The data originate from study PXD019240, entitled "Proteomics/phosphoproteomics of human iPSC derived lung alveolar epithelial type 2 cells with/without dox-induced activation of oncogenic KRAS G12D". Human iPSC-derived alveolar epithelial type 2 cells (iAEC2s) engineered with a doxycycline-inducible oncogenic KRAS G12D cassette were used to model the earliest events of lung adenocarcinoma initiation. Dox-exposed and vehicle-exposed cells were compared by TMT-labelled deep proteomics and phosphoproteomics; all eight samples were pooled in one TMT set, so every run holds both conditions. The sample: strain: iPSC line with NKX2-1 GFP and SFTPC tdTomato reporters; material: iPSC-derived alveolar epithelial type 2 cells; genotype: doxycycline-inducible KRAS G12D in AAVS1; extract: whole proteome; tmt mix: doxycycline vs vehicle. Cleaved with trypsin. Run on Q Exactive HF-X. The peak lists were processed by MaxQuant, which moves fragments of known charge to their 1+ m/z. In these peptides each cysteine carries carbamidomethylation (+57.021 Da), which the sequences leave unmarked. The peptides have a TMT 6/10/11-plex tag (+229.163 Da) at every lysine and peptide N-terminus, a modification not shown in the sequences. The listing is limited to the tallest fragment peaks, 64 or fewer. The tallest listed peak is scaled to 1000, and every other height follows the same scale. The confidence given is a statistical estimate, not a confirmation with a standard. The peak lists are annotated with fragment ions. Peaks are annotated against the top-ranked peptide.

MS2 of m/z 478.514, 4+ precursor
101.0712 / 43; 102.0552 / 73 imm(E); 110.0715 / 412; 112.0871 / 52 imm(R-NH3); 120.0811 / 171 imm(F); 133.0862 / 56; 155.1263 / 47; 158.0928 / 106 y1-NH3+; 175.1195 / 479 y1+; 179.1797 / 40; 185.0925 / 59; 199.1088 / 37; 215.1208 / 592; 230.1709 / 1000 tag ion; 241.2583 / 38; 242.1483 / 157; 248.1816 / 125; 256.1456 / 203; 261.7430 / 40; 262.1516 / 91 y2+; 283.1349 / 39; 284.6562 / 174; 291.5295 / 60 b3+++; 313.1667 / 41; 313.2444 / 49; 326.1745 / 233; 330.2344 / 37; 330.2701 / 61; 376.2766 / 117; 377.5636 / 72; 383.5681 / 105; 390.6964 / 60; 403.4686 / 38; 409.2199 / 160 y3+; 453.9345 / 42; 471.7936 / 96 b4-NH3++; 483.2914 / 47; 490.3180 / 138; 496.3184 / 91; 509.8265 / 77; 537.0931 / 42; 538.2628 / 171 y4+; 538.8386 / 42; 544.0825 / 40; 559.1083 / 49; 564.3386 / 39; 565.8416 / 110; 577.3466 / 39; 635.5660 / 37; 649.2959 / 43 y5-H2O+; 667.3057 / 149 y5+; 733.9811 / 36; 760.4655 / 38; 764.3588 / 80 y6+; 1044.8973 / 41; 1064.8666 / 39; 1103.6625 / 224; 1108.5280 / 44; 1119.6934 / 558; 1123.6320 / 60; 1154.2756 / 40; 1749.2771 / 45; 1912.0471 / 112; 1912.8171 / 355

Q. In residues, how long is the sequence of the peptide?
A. It contains 12 residues.

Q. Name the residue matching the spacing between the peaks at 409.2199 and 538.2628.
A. The match is glutamate (E): gap 129.0429, residue mass 129.0426.

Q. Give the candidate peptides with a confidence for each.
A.
* RKESSTPEEFSR, 0.99

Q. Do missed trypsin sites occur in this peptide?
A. It contains 2, located after R1 and K2.

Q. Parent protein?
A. Citron Rho-interacting kinase (CIT, O14578), residues 1340 to 1351.